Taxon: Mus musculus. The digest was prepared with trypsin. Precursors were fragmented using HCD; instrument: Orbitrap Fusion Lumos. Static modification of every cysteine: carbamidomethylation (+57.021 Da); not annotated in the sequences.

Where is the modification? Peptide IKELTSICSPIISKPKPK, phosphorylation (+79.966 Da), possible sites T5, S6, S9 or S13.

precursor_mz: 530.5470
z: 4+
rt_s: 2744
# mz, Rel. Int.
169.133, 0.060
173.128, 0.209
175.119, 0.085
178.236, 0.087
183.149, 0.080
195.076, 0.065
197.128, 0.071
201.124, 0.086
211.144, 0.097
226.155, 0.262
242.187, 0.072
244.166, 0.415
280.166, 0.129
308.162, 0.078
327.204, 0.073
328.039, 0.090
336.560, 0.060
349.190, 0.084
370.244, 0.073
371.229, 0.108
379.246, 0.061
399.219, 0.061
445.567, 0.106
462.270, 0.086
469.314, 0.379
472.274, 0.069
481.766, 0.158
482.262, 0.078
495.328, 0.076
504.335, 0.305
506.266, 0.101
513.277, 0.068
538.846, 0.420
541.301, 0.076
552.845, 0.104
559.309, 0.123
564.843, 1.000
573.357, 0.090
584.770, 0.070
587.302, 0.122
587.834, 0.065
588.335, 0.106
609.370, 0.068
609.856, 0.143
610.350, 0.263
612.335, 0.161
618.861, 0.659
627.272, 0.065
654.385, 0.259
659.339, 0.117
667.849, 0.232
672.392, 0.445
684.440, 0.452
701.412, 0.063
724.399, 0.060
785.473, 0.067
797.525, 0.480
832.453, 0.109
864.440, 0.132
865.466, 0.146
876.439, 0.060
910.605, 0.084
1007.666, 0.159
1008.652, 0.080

The peptide is IKELTSICS[Phospho]PIISKPKPK, with the modification on S9. y11^3+ at 445.567, y11^2+ at 667.849 and b6 at 672.392: consistent with S9, not with S6. The fragment evidence, y11^3+ at 445.567, y11^2+ at 667.849 and b6 at 672.392, agrees with S9 but not with T5. The signal assigned to y9^2+ at 504.335, y6 at 684.440 and y7 at 797.525 is compatible with S9 and not with S13.

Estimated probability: 99%
Fragment annotation: y2 244.17; y4 469.31; y6 684.44; y7 797.53; y8 910.61; y9 1007.67; y9^2+ 504.34; y9^3+ 336.56; y10^2+ 587.83; y11^2+ 667.85; y11^3+ 445.57; y12^2+ 724.40; b2 242.19; b3 371.23; b6 672.39; b7 785.47; y2-H2O 226.16; y9-H2O^2+ 495.33; y10-H3PO4^2+ 538.85; y11-H3PO4^2+ 618.86; y11-NH3^2+ 659.34; b6-H2O 654.39; int. SI-CO 173.13; int. PI-CO 183.15; int. SI 201.12; int. PI 211.14; int. CS[Phospho] 328.04; int. KELT 472.27